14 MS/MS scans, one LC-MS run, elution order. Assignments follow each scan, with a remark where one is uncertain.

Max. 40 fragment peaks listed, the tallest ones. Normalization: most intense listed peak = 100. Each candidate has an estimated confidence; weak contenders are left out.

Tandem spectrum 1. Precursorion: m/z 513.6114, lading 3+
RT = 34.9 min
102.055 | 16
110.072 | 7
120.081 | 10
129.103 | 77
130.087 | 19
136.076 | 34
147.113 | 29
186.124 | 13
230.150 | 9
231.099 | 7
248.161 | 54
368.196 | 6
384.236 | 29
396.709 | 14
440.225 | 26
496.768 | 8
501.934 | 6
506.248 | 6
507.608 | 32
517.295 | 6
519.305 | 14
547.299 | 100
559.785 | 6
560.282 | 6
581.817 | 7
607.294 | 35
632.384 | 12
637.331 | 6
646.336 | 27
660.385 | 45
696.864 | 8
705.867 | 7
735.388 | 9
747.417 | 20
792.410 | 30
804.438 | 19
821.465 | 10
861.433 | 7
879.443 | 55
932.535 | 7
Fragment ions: y1+ (147.113), y2+ (248.161), y4+ (506.248), y5+ (607.294), y6+ (735.388), y6++ (368.196), y7+ (792.410), y7++ (396.709), y8+ (879.443), y8++ (440.225), y9++ (496.768), b4+ (384.236), b5+ (547.299), b6+ (660.385), b7+ (747.417), b8+ (804.438), b9+ (932.535), b10++ (517.295), b11++ (581.817), b12++ (646.336), b13++ (696.864), y1-H2O+ (129.103), y1-NH3+ (130.087), y2-H2O+ (230.150), y8-H2O+ (861.433), b12-H2O++ (637.331), a5+ (519.305), a6+ (632.384), precursor-H2O+++ (507.608), int. GK (186.124), int. TE (231.099), Imm-E (102.055), Imm-Y (136.076)
Ranked matches:
#1 RAVGYLSGKTEETK 99%
Formula: C66H111N19O23 | Theoretical neutral mass: 1537.8100 Da | Share of listed intensity explained: 94%

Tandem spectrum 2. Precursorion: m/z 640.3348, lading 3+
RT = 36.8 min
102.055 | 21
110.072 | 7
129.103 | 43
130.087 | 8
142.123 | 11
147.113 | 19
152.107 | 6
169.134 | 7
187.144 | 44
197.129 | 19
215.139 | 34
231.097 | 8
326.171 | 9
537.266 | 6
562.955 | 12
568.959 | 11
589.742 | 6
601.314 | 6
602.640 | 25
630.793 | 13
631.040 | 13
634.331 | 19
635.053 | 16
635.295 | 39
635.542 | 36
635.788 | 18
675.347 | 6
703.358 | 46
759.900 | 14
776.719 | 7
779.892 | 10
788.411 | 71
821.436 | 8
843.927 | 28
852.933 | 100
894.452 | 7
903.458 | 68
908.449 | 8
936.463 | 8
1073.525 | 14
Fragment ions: y1+ (147.113), y7+ (821.436), y8+ (936.463), y9+ (1073.525), y9++ (537.266), y10++ (601.314), y12++ (703.358), y13++ (759.900), y14++ (788.411), y15++ (852.933), y15+++ (568.959), y16++ (903.458), y16+++ (602.640), b2+ (215.139), y1-H2O+ (129.103), y1-NH3+ (130.087), y14-NH3++ (779.892), y15-H2O++ (843.927), y16-H2O++ (894.452), b2-H2O+ (197.129), b3-H2O+ (326.171), a2+ (187.144), precursor-H2O+++ (634.331), int. TE (231.097), Imm-E (102.055), Imm-H (110.072)
Ranked matches:
#1 LTEGLGFKHDQESTTKK 99%
Formula: C83H135N23O29 | Theoretical neutral mass: 1917.9796 Da | Share of listed intensity explained: 77%

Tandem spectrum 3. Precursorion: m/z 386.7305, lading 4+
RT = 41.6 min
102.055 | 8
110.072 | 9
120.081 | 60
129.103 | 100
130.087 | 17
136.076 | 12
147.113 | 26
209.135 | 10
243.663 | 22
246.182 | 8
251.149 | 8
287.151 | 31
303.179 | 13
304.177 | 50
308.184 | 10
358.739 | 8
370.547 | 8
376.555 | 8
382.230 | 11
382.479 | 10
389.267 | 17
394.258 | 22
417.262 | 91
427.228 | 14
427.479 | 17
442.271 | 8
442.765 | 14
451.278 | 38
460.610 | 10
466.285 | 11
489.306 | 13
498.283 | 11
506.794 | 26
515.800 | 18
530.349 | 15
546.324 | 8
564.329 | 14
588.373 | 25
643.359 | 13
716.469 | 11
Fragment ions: y1+ (147.113), y2+ (246.182), y4+ (489.306), y5+ (588.373), y6+ (716.469), y6++ (358.739), y7++ (394.258), y8++ (451.278), y9++ (515.800), y10++ (564.329), y10+++ (376.555), y12+++ (466.285), b2+ (304.177), b3+ (417.262), b3++ (209.135), b5+ (643.359), y1-H2O+ (129.103), y1-NH3+ (130.087), y8-H2O++ (442.271), y8-NH3++ (442.765), y9-H2O++ (506.794), b2-NH3+ (287.151), a3+ (389.267), precursor-H2O++++ (382.230), precursor-NH3++++ (382.479), Imm-E (102.055), Imm-F (120.081)
Ranked matches:
#1 FRLPENAKVDKVK 99%
Formula: C70H118N20O19 | Theoretical neutral mass: 1542.8882 Da | Share of listed intensity explained: 81%

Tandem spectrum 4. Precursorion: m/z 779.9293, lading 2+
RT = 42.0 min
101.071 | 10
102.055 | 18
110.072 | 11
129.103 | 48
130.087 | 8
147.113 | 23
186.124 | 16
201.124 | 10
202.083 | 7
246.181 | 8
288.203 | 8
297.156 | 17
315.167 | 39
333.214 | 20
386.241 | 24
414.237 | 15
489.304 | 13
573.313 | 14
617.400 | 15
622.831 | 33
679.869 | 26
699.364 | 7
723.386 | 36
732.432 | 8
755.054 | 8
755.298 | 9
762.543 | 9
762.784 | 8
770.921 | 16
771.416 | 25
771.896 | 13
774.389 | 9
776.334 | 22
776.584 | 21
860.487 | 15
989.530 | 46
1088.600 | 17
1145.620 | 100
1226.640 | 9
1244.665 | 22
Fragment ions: y1+ (147.113), y2+ (246.181), y3+ (333.214), y5+ (489.304), y6+ (617.400), y7+ (732.432), y8+ (860.487), y9+ (989.530), y10+ (1088.600), y11+ (1145.620), y11++ (573.313), y13++ (679.869), y14++ (723.386), b2+ (201.124), b3+ (315.167), b4+ (414.237), b7+ (699.364), b12+ (1226.640), y1-H2O+ (129.103), y1-NH3+ (130.087), b3-H2O+ (297.156), a4+ (386.241), precursor-H2O++ (770.921), precursor-NH3++ (771.416), int. KG (186.124), int. SN (202.083), Imm-Q (101.071), Imm-E (102.055)
Ranked matches:
#1 ISNVGVEQDKGVSVK 99%
Formula: C66H115N19O24 | Theoretical neutral mass: 1557.8362 Da | Share of listed intensity explained: 78%

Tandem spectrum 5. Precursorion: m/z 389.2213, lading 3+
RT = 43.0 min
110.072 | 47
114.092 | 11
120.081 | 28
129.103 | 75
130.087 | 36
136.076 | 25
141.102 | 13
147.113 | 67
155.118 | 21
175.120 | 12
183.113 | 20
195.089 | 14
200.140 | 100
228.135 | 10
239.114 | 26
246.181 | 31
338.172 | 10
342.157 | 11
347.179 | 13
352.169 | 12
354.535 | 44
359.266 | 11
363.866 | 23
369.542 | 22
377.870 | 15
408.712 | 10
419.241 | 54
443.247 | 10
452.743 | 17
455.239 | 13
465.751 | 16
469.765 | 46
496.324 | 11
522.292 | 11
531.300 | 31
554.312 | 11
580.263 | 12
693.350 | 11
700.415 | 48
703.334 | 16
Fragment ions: y1+ (147.113), y2+ (246.181), y3+ (359.266), y4+ (496.324), y6+ (700.415), y7++ (419.241), y8++ (469.765), b2+ (228.135), y1-H2O+ (129.103), y1-NH3+ (130.087), a2+ (200.140), int. HG (195.089), int. TH (239.114), int. HGF (342.157), int. GFHL (455.239), Imm-H (110.072), Imm-F (120.081)
Ranked matches:
#1 NITHGFHLVK 99%
Formula: C54H84N16O13 | Theoretical neutral mass: 1164.6404 Da | Share of listed intensity explained: 62%

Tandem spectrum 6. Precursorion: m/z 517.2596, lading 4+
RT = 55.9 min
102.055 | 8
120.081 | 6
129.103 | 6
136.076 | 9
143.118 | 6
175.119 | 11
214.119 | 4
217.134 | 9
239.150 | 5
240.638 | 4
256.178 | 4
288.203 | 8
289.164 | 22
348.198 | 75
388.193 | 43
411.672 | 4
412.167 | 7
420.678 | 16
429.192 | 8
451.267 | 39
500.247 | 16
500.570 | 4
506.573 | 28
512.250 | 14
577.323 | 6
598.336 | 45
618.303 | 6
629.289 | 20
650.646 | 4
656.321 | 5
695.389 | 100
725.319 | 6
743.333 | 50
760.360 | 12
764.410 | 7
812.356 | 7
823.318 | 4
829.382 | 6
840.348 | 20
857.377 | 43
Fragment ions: y1+ (175.119), y4++ (240.638), y5+ (577.323), y5++ (289.164), y15+++ (618.303), y16+++ (656.321), b2+ (214.119), Imm-E (102.055), Imm-Y (136.076)
Ranked matches:
#1 VNLERPMYLEEDPHAPR 90%
Formula: C90H140N26O28S | Theoretical neutral mass: 2065.0051 Da | Share of listed intensity explained: 11%
Likely interfering peptide: VREDENNPFYLR, 3+, precursor 517.92. Ions: b2+ (256.178), y2+ (288.203), y3+ (451.267), b4+ (500.247), y4+ (598.336), b5+ (629.289), y5+ (695.389), b6+ (743.333), b7+ (857.377)

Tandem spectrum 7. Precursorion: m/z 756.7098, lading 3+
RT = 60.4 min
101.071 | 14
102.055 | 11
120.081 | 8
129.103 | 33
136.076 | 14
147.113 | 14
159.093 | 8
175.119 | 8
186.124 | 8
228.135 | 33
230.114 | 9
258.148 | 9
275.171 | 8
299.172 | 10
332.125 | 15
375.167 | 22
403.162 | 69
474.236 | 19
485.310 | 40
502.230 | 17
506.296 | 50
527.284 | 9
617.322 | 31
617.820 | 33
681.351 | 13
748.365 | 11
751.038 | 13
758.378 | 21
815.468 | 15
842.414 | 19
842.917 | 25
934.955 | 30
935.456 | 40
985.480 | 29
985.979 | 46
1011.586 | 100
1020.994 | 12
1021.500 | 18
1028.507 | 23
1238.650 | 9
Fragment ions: y1+ (147.113), y11+ (1238.650), y16++ (842.414), y18++ (934.955), y19++ (985.480), y20++ (1020.994), b3+ (228.135), b4+ (299.172), y1-H2O+ (129.103), y2-H2O+ (258.148), precursor-NH3+++ (751.038), Imm-Q (101.071), Imm-E (102.055), y16++ 13C (842.917), y18++ 13C (935.456), y19++ 13C (985.979), y20++ 13C (1021.500)
Ranked matches:
#1 GGLATGQGTEASHVNEAIDLAEK 90%
Formula: C94H154N28O37 | Theoretical neutral mass: 2267.1030 Da | Share of listed intensity explained: 40%

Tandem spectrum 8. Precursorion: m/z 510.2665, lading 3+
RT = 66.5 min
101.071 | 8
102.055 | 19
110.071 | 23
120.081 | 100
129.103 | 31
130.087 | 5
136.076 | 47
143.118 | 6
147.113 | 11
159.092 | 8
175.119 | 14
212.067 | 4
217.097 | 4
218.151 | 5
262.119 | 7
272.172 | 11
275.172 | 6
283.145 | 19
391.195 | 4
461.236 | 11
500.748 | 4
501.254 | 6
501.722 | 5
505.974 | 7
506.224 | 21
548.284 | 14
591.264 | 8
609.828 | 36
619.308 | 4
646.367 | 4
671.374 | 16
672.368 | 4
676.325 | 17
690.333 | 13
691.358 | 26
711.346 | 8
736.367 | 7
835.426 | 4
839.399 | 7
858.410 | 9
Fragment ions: y1+ (147.113), y2+ (218.151), y3+ (275.172), y5+ (461.236), y7+ (671.374), y11++ (609.828), y12++ (691.358), b6+ (858.410), y1-H2O+ (129.103), y1-NH3+ (130.087), a2+ (283.145), int. YRID (548.284), Imm-E (102.055), Imm-F (120.081), Imm-Y (136.076)
Ranked matches:
#1 FYYRIDPLGEGAK 99%
Formula: C72H105N17O20 | Theoretical neutral mass: 1527.7722 Da | Share of listed intensity explained: 63%

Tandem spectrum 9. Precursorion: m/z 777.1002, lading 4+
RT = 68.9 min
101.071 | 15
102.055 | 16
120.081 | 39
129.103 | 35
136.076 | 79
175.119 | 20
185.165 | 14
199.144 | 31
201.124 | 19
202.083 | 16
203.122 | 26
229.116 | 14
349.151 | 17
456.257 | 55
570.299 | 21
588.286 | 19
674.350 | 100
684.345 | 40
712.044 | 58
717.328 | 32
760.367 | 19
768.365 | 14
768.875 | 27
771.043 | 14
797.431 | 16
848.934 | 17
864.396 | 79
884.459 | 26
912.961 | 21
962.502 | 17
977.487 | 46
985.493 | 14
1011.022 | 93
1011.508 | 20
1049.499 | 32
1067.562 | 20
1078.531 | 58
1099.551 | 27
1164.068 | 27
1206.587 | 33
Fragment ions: y1+ (175.119), y4+ (456.257), y5+ (570.299), y6+ (684.345), y7+ (797.431), y8+ (884.459), y10+ (1099.551), Imm-E (102.055), Imm-Y (136.076)
Ranked matches:
#1 GSYSYGTSYGAPYGTTYETNTSINNPPSR 90%
Formula: C135H193N35O50 | Theoretical neutral mass: 3104.3636 Da | Share of listed intensity explained: 23%

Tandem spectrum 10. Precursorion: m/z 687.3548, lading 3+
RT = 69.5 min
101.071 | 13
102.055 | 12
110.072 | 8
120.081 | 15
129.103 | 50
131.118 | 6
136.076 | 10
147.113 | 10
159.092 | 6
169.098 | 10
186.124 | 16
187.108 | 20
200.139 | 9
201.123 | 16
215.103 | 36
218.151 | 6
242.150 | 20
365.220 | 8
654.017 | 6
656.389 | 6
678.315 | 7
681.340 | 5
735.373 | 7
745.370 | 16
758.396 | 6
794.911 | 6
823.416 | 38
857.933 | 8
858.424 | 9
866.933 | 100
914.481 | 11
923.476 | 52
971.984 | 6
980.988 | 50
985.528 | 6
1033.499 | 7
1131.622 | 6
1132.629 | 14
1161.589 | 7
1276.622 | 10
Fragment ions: y1+ (147.113), y2+ (218.151), y3+ (365.220), y8+ (1033.499), y9+ (1161.589), y10+ (1276.622), y12++ (745.370), y13++ (794.911), y14++ (823.416), y15++ (866.933), y16++ (923.476), y17++ (980.988), b2+ (215.103), y1-H2O+ (129.103), y2-H2O+ (200.139), y2-NH3+ (201.123), y15-H2O++ (857.933), y15-NH3++ (858.424), y17-H2O++ (971.984), a2+ (187.108), Imm-F (120.081), Imm-Y (136.076)
Ranked matches:
#1 VDISGVNVDKFDDKYFAK 99%
Formula: C94H142N22O30 | Theoretical neutral mass: 2059.0262 Da | Share of listed intensity explained: 75%

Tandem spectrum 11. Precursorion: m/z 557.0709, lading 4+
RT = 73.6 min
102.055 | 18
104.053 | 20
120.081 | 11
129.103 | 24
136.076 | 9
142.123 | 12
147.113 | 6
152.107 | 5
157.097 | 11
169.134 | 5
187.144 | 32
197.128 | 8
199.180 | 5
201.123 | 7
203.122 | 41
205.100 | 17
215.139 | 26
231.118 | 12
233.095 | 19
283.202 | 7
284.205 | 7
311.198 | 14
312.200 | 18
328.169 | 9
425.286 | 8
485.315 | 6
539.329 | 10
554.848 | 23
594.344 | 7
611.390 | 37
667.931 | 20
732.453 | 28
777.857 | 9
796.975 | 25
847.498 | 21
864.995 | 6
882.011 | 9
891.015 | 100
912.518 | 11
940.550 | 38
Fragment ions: y1+ (147.113), y10++ (554.848), y11++ (611.390), y12++ (667.931), y13++ (732.453), y14++ (796.975), y15++ (847.498), y16++ (891.015), y16+++ (594.344), y17++ (940.550), b2+ (215.139), y1-H2O+ (129.103), y2-NH3+ (201.123), y16-H2O++ (882.011), b2-H2O+ (197.128), b3-H2O+ (328.169), a2+ (187.144), int. MV-CO (203.122), int. TM-CO (205.100), int. MV (231.118), int. TM (233.095), Imm-E (102.055), Imm-M (104.053)
Ranked matches:
#1 LTMVSTEEILLERPKPLGAK 99%
Formula: C99H173N25O30S | Theoretical neutral mass: 2224.2501 Da | Share of listed intensity explained: 78%

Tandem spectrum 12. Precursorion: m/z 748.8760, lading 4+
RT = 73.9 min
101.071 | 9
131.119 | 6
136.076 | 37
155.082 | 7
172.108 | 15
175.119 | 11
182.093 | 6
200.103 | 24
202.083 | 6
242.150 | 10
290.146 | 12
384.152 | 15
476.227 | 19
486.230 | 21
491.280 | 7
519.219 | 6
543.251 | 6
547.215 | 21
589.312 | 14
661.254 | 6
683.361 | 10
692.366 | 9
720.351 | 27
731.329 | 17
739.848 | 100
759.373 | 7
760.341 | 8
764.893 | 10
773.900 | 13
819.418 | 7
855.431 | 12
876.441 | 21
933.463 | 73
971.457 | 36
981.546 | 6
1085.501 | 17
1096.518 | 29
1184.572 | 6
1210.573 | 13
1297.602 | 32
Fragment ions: y1+ (175.119), y6+ (759.373), y8+ (971.457), y8++ (486.230), y9+ (1085.501), y9++ (543.251), y10+ (1184.572), b2+ (242.150), b14++ (692.366), b15++ (773.900), b16++ (855.431), b14-H2O++ (683.361), b15-H2O++ (764.893), Imm-Q (101.071), Imm-Y (136.076)
Ranked matches:
#1 LQSGDALRVPSGTTYYVVNPDNNENLR 90%
Formula: C128H202N38O45 | Theoretical neutral mass: 2991.4686 Da | Share of listed intensity explained: 30%
Likely interfering peptide: QASNYGGVMLWDR, 2+, precursor 748.85. Ions: b2+ (200.103), y2+ (290.146), y3+ (476.227), y4+ (589.312), y5+ (720.351), y6+ (819.418), y7+ (876.441), y8+ (933.463), y10+ (1210.573), y11+ (1297.602)

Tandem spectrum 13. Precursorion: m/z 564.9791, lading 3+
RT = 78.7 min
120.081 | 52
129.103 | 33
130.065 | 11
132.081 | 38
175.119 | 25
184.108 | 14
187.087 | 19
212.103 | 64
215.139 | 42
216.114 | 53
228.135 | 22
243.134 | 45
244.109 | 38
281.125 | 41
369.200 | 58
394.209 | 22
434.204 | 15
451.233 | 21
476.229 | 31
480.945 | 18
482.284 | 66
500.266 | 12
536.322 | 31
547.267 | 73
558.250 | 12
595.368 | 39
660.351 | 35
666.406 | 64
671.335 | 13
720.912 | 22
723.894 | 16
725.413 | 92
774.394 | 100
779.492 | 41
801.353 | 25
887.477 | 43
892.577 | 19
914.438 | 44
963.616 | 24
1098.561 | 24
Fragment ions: y1+ (175.119), y3+ (369.200), y4+ (482.284), y5+ (595.368), y6+ (666.406), y7+ (779.492), y8+ (892.577), y9+ (963.616), y14++ (725.413), b2+ (244.109), b8+ (801.353), b9+ (914.438), b11+ (1098.561), a2+ (216.114)
Ranked matches:
#1 GWGADDKAIIAILGHR 99%
Formula: C76H121N23O21 | Theoretical neutral mass: 1691.9107 Da | Share of listed intensity explained: 42%

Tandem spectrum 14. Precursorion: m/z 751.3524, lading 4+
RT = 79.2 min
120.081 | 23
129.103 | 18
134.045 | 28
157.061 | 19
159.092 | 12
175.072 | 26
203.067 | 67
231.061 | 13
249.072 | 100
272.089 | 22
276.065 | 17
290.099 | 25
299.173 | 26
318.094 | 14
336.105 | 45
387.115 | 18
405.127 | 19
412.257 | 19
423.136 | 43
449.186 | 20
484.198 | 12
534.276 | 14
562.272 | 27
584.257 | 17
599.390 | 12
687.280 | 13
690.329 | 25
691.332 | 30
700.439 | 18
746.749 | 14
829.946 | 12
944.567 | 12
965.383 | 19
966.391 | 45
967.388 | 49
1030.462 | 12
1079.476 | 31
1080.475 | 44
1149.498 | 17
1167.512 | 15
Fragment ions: y5+ (599.390), y6+ (700.439), y8+ (944.567), b13++ (687.280), b8-NH3++ (449.186), Imm-F (120.081)
Ranked matches:
#1 GFGHKEEEDASEGITGDPDSPFTTIIPR 60%
Likely interfering peptide: FGPM(+15.99)IQC(+57.02)DLSSDD, 2+, precursor 750.80. Ions: y1+ (134.045), y2+ (249.072), y3+ (336.105), y4+ (423.136), b5+ (562.272), b6+ (690.329), b8+ (965.383)

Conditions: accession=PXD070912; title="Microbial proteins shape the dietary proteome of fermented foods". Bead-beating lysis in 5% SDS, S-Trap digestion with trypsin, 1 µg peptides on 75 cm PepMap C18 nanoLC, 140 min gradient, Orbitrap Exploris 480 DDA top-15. Experimental condition: material: tempeh; extract: SDS lysate, S-Trap tryptic peptides. Enzyme: trypsin. Instrument and fragmentation method: Orbitrap Exploris 480, HCD.